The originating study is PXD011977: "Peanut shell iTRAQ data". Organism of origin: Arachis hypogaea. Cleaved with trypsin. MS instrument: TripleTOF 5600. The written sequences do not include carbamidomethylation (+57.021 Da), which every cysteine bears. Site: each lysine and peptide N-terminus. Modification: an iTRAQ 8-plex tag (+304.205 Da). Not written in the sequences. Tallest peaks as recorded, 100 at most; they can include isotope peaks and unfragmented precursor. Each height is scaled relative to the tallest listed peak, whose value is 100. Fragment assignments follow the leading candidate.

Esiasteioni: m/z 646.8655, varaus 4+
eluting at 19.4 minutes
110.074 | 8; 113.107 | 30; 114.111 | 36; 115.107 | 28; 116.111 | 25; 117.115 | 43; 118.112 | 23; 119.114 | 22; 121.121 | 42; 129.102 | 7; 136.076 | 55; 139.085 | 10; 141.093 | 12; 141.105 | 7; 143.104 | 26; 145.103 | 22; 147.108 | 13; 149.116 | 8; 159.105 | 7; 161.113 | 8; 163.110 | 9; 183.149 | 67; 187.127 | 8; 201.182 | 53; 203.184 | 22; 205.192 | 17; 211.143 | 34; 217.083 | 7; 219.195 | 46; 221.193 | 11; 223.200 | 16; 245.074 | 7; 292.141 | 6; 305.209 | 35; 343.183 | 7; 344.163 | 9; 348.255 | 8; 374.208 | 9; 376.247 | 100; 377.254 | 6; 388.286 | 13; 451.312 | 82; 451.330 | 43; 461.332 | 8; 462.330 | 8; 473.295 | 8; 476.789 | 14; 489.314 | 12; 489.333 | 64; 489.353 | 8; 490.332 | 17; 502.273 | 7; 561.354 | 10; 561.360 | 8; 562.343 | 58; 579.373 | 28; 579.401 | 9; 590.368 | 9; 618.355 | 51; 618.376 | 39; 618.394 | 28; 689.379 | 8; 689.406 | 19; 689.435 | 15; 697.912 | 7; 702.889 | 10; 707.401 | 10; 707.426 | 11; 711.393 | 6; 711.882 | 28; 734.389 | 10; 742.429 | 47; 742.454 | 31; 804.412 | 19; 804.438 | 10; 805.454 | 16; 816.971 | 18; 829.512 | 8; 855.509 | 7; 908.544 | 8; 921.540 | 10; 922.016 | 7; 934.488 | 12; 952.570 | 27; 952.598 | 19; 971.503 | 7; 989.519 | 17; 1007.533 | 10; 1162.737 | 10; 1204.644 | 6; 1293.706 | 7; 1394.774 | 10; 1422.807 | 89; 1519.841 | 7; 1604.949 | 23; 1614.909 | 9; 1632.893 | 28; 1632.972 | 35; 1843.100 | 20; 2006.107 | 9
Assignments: y1 +K 451.312 | y2 +Q 579.373 | y3 +Y 742.429 | y4 +L 855.509 | y5 +P 952.570 | y5++ 476.789 | y7 +PL 1162.737 | b1 +A 376.247 | b2 +I 489.333 | b3 +E 618.376 | b4 +A 689.406 | b5 +N[Deamidated] 804.438 | b8 +EGK 1422.807 | b8++ 711.882 | b9 +P 1519.841 | b10 +L 1632.972 | b10++ 816.971 | b12 +PL 1843.100 | b12++ 922.016 | b13 +Y 2006.107 | y2-H2O 561.360 | y2-NH3 562.343 | b8-H2O++ 702.889 | b10-H2O 1614.909 | a1 348.255 | a2 461.332 | a3 590.368 | a10 1604.949 | int PL-CO 183.149 | int PL 211.143 | int N[Deamidated]E-CO 217.083 | int N[Deamidated]E 245.074 | int PLY 374.208 | int GK-CO 462.330 | int GK 490.332 | int N[Deamidated]EGK 734.389 | imm(Y) 136.076 | intact tag 305.209 | reporter ion 113.107 | reporter ion 114.111 | reporter ion 115.107 | reporter ion 116.111 | reporter ion 117.115 | reporter ion 118.112 | reporter ion 119.114 | reporter ion 121.121 | b1 isotope 377.254
Candidate peptides:
- AIEAN[Deamidated]EGKPLPLYQK	98%
Modifications: deamidation on N5; Theoretical neutral mass: 2583.5040 Da; Matched intensity: 62%; Bonds covered: 12 of 14; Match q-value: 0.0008; Residues whose order the peaks leave open: E6-K8